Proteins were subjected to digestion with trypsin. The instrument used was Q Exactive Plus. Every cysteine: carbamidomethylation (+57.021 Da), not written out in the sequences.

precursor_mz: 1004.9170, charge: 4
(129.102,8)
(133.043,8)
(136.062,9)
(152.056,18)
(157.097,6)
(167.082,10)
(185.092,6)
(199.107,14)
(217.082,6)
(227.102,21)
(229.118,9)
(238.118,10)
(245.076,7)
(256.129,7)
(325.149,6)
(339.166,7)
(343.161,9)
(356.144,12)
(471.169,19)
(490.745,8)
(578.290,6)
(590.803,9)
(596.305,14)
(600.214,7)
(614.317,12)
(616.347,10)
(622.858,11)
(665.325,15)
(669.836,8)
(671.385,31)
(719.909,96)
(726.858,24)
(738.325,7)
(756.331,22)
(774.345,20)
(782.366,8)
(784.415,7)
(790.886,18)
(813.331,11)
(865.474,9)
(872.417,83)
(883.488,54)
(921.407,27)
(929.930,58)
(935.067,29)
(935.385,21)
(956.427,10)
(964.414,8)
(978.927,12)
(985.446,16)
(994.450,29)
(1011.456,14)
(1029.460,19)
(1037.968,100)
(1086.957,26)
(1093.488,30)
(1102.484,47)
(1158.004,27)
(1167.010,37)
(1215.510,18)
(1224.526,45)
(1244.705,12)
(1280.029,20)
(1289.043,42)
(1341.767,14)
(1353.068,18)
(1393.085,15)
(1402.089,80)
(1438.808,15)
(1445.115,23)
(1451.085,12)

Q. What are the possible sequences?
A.
1. TGPTSGLCPSASPEEDEESEDYQNSASIHQWRES(+79.97)R, strong, 85%
2. TGPTSGLCPSASPEEDEESEDYQNSAS(+79.97)IHQWRESR, very weak, 10%
Too few site-determining ions to place the modification firmly.

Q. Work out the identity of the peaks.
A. 133.043 [immonium C(cam)] | 157.097 [internal PS-CO] | 167.082 [internal PS-H2O] | 185.092 [internal PS] | 199.107 [internal PT] | 217.082 [internal ES] | 227.102 [internal PE] | 238.118 [b3-H2O] | 245.076 [internal ED] | 256.129 [b3] | 339.166 [b4-H2O] | 343.161 [internal GPTS] | 356.144 [internal PEE] | 471.169 [internal PEED] | 490.745 [y7-H3PO4(2+)] | 590.803 [y9-H3PO4(2+)] | 596.305 [b7-H2O] | 600.214 [internal PEEDE] | 614.317 [b7] | 669.836 [y11-H3PO4(2+)] | 726.858 [y12-H3PO4(2+)] | 756.331 [b8-H2O] | 774.345 [b8] | 790.886 [y13-H3PO4(2+)] | 813.331 [y5] | 872.417 [y14-H3PO4(2+)] | 921.407 [y14(2+)] | 929.930 [y15-H3PO4(2+)] | 935.385 [y22(3+)] | 978.927 [y15(2+)] | 994.450 [y16-H3PO4(2+)] | 1011.456 [b11-H2O] | 1029.460 [b11] | 1037.968 [y17-H3PO4(2+)] | 1086.957 [y17(2+)] | 1102.484 [y18-H3PO4(2+)] | 1167.010 [y19-H3PO4(2+)] | 1224.526 [y20-H3PO4(2+)] | 1289.043 [y21-H3PO4(2+)] | 1402.089 [y23-H3PO4(2+)] | 1451.085 [y23(2+)]

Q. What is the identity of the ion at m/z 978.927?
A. The peak at m/z 978.927 is the ion y15(2+), which here means the last 15 residues (DYQNSASIHQWRESR), charge 2+.